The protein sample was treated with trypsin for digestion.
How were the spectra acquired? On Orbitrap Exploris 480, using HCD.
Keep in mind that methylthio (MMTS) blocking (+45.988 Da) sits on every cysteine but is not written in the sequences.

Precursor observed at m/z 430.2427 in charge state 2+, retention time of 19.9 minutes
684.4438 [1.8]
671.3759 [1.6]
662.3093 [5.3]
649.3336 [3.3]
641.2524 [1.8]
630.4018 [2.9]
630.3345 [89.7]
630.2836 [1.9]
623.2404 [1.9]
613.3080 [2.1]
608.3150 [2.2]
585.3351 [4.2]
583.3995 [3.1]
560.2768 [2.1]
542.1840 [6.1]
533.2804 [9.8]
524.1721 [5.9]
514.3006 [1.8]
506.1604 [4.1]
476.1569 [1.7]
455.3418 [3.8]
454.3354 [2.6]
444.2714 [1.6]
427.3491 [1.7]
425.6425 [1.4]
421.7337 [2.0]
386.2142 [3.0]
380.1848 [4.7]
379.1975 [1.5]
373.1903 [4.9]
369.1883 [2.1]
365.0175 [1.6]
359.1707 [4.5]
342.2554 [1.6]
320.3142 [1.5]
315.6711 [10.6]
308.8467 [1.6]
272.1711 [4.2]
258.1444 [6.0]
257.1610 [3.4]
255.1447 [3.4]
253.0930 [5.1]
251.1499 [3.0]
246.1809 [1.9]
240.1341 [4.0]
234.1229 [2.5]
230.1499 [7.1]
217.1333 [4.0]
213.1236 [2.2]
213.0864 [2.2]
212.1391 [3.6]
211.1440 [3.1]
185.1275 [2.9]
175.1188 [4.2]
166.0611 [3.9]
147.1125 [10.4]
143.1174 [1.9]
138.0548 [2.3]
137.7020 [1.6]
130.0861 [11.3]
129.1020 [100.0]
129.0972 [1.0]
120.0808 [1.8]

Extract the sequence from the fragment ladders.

The neutral mass calculated from the precursor m/z 430.2427 and charge 2+ is 858.471 Da.

y ladder as read from the C-terminus, with water plus a proton (19.018) as the base:
y1 175.1188: +156.1010 = R
y2 272.1711: +97.0523 = P
y3 386.2142: +114.0431 = N
y4 533.2804: +147.0662 = F
y5 630.3345: +97.0541 = P
Difference between MH+ and the last y ion: 229.14 = tentatively K + T, order unknown

So far the sequence reads {229.14}PFNPR, with masses in place of the unread parts.

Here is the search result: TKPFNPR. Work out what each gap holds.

- TK: calculated 229.143, observed 229.14
Whole peptide: calculated 858.471 Da, measured 858.471.

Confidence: 98%
Labelled peaks:
mz,ion
175.1188,y1 +R
272.1711,y2 +P
386.2142,y3 +N
533.2804,y4 +F
630.3345,y5 +P
315.6711,y5(2+)
230.1499,b2 +TK
255.1447,y2-NH3
369.1883,y3-NH3
613.3080,y5-NH3
212.1391,b2-H2O
213.1236,b2-NH3
421.7337,prec-NH3(2+)
359.1707,PFN internal
120.0808,Imm-F